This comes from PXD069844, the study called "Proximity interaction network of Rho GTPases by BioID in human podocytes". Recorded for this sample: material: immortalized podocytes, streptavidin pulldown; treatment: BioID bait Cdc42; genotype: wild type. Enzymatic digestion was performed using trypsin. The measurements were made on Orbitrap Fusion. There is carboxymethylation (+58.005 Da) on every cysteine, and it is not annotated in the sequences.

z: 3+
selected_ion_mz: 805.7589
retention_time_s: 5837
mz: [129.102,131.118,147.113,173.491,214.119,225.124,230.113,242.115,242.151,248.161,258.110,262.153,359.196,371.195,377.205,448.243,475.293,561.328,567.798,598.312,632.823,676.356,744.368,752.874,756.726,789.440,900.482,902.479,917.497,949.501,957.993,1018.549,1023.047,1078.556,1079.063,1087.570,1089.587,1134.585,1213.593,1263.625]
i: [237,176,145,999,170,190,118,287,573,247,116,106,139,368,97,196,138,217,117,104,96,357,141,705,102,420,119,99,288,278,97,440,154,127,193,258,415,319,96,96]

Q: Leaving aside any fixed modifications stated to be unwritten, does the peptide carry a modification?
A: No, nothing to report.

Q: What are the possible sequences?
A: {"IQELQNEKETLATQLDLAETK": 0.99}

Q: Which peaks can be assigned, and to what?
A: 129.102 -> y1-H2O, 147.113 -> y1, 225.124 -> b2-NH3, 230.113 -> internal TQ, 242.151 -> b2, 248.161 -> y2, 258.110 -> internal QE, 359.196 -> y3-H2O, 371.195 -> b3, 377.205 -> y3, 448.243 -> y4, 561.328 -> y5, 676.356 -> y6, 789.440 -> y7, 900.482 -> y8-NH3, 902.479 -> y16^2, 917.497 -> y8, 957.993 -> y17-NH3^2, 1018.549 -> y9, 1023.047 -> y18^2, 1078.556 -> y19-H2O^2, 1079.063 -> y19-NH3^2, 1087.570 -> y19^2, 1089.587 -> y10

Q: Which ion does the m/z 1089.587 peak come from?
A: The ion observed at m/z 1089.587 is y10. It represents the last 10 residues (ATQLDLAETK), charge 1+.

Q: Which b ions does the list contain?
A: b2 and b3.

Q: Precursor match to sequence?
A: The m/z should be 805.7586 in theory, so the error is +0.3 ppm.